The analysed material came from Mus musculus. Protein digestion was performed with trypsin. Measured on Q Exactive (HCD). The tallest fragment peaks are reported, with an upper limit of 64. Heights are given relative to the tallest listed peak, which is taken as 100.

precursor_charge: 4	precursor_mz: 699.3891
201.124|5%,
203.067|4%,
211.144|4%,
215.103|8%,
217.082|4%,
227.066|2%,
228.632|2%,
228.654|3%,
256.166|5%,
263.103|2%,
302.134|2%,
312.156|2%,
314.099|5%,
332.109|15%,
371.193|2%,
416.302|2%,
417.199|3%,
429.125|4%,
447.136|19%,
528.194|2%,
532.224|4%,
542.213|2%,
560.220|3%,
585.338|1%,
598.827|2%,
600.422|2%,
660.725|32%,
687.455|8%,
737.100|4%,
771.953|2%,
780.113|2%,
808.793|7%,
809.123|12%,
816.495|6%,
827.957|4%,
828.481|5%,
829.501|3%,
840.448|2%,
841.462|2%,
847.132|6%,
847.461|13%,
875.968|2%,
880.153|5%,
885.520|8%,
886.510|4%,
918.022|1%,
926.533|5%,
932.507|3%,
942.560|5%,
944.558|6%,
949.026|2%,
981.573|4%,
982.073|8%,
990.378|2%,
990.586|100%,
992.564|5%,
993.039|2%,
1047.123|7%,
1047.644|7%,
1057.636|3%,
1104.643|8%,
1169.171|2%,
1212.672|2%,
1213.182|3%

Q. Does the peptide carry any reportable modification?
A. None to report.

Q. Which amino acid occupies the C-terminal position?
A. K (lysine).

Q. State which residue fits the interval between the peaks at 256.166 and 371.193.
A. Between the peaks lies a gap of 115.027, matching aspartate (D), for which the residue mass is 115.027.

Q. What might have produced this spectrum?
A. GVVDSEDIPLNLSRELLQESALIRK
Probability correct: 99%

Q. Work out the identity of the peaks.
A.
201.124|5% LS internal,
203.067|4% DS internal,
211.144|4% IP internal,
215.103|8% VD internal,
217.082|4% SE internal,
227.066|2% n/a,
228.632|2% n/a,
228.654|3% n/a,
256.166|5% b3,
263.103|2% n/a,
302.134|2% VDS internal,
312.156|2% n/a,
314.099|5% DSE-H2O internal,
332.109|15% DSE internal,
371.193|2% b4,
416.302|2% y3,
417.199|3% n/a,
429.125|4% n/a,
447.136|19% DSED internal,
528.194|2% n/a,
532.224|4% n/a,
542.213|2% n/a,
560.220|3% n/a,
585.338|1% n/a,
598.827|2% n/a,
600.422|2% y5,
660.725|32% y17+++,
687.455|8% y6,
737.100|4% n/a,
771.953|2% y13++,
780.113|2% n/a,
808.793|7% y21+++,
809.123|12% y21+++ 13C,
816.495|6% y7,
827.957|4% n/a,
828.481|5% n/a,
829.501|3% n/a,
840.448|2% n/a,
841.462|2% n/a,
847.132|6% y22+++,
847.461|13% y22+++ 13C,
875.968|2% n/a,
880.153|5% y23+++,
885.520|8% y15++,
886.510|4% n/a,
918.022|1% n/a,
926.533|5% y8-H2O,
932.507|3% n/a,
942.560|5% n/a,
944.558|6% y8,
949.026|2% n/a,
981.573|4% y17-H2O++,
982.073|8% y17-NH3++,
990.378|2% n/a,
990.586|100% y17++,
992.564|5% n/a,
993.039|2% n/a,
1047.123|7% y18++,
1047.644|7% n/a,
1057.636|3% y9,
1104.643|8% y19++,
1169.171|2% y20++,
1212.672|2% y21++,
1213.182|3% y21++ 13C

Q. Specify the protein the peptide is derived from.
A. Heat shock protein 75 kDa, mitochondrial (Trap1, Q9CQN1), residues 391 to 415.